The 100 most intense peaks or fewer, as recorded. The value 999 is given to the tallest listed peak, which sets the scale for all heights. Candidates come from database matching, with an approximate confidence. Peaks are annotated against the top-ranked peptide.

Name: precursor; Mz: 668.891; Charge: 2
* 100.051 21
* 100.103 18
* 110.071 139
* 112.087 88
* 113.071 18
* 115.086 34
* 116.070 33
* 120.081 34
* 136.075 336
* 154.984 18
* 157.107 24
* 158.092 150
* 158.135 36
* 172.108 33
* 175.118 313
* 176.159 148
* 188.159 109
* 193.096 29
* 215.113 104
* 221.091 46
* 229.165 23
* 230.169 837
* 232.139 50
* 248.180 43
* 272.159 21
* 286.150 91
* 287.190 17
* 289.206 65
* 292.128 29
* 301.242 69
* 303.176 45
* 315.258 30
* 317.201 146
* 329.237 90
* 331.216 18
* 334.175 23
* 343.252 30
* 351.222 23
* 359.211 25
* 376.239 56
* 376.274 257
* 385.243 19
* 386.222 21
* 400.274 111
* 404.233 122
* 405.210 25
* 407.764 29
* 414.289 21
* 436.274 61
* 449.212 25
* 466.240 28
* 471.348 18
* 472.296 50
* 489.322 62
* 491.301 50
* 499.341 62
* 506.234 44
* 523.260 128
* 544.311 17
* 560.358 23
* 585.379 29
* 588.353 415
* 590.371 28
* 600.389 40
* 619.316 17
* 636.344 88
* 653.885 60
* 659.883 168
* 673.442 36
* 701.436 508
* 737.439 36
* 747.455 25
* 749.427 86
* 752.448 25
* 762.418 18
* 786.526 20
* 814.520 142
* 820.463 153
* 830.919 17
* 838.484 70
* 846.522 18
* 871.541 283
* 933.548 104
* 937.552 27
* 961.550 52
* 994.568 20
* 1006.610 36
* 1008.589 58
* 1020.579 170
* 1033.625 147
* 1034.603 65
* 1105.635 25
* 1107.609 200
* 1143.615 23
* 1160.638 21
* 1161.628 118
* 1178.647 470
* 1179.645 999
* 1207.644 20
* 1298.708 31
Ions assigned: y1 +R at 175.118, y2 +G at 232.139, y3 +A at 303.176, y4 +Y at 466.240, y5 +G at 523.260, y6 +I at 636.344, y7 +L at 749.427, y8 +A at 820.463, y9 +L at 933.548, y10 +S at 1020.579, b1 +[+229.1629]-S at 317.201, b2 +S at 404.233, b4 +LA at 588.353, b5 +L at 701.436, b6 +I at 814.520, b7 +G at 871.541, b8 +Y at 1034.603, b9 +A at 1105.635, y1-H2O at 157.107, y1-NH3 at 158.092, y2-NH3 at 215.113, y3-NH3 at 286.150, y4-NH3 at 449.212, y5-NH3 at 506.234, y6-NH3 at 619.316, b2-H2O at 386.222, a1 at 289.206, a2 at 376.239, a3 at 489.322, a4 at 560.358, a5 at 673.442, a6 at 786.526, a8 at 1006.610, precursor-H2O++ at 659.883, internal GY-CO at 193.096, internal GY at 221.091, internal SLA at 272.159, internal GYA at 292.128, internal IGY at 334.175, internal SLAL at 385.243, internal IGYA at 405.210, imm R-NH3 at 112.087, imm Y at 136.075, whole tag at 230.169
Peptide: [+229.1629]-SSLALIGYAGR - 99%
Modified residues: a TMT 6/10/11-plex tag on the N-terminus
Calculated mass: 1335.7713 Da
Source protein: ILEI/PANDER domain-containing protein (NEMVEDRAFT_v1g210524, A7SDC2)
Taxon: Nematostella vectensis
Neutral mass: 1335.767 Da

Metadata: This one is from Nematostella vectensis. The sample: material: decellularized mesoglea (extracellular matrix). Protein digestion was performed with trypsin. Run on Q Exactive.